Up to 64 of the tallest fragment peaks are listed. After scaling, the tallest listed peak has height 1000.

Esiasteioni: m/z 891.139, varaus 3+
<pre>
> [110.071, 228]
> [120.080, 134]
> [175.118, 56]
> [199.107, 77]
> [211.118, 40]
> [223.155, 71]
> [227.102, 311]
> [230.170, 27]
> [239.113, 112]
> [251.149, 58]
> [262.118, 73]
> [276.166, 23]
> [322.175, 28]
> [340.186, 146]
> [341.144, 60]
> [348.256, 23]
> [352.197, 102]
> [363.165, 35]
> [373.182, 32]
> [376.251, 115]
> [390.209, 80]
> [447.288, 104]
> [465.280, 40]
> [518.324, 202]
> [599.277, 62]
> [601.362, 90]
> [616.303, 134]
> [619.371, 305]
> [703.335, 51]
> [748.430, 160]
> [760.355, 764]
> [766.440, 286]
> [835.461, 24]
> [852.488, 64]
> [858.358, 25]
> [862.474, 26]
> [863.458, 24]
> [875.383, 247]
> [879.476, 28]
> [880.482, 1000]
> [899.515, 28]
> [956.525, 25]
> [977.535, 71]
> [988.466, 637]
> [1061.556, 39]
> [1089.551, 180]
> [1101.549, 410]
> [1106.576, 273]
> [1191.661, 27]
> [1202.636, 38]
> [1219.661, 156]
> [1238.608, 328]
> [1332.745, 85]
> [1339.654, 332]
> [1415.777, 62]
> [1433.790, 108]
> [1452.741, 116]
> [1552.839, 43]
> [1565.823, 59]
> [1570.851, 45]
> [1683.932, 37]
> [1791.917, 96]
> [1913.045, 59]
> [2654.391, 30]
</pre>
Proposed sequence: [+304.2071]-AAATFNPELITHILDGSPENTR, 0.99
Modifications: a TMTpro tag on the N-terminus; Calculated mass: 2670.3938 Da; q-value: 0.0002; Precursor neutral mass: 2670.395 Da
Interpreted peaks: y1+ 175.118, y2+ 276.166, y3+ 390.209, y5+ 616.303, y6+ 703.335, y7+ 760.355, y8+ 875.383, y9+ 988.466, y10+ 1101.549, y11+ 1238.608, y12+ 1339.654, y13+ 1452.741, y14+ 1565.823, y16+ 1791.917, b1+ 376.251, b2+ 447.288, b3+ 518.324, b4+ 619.371, b5+ 766.440, b6+ 880.482, b7+ 977.535, b8+ 1106.576, b9+ 1219.661, b10+ 1332.745, b11+ 1433.790, b12+ 1570.851, b13+ 1683.932, b15++ 956.525, y3-NH3+ 373.182, y5-NH3+ 599.277, y8-NH3+ 858.358, b4-H2O+ 601.362, b5-H2O+ 748.430, b6-H2O+ 862.474, b6-NH3+ 863.458, b8-NH3+ 1089.551, b9-NH3+ 1202.636, b11-H2O+ 1415.777, b12-H2O+ 1552.839, a1+ 348.256, a6+ 852.488, a9+ 1191.661, int. PE-CO 199.107, int. TH-CO 211.118, int. HI-CO 223.155, int. PE 227.102, int. TH 239.113, int. HI 251.149, int. FN 262.118, int. PEL-H2O 322.175, int. PEL 340.186, int. NPE 341.144, int. ITH 352.197, int. TFN 363.165, int. LITH 465.280, Imm-H 110.071, Imm-F 120.080

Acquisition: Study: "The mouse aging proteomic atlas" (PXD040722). The sample material stems from Mus musculus. Peptides were produced with trypsin as the protease. Spectra from Orbitrap Fusion Lumos.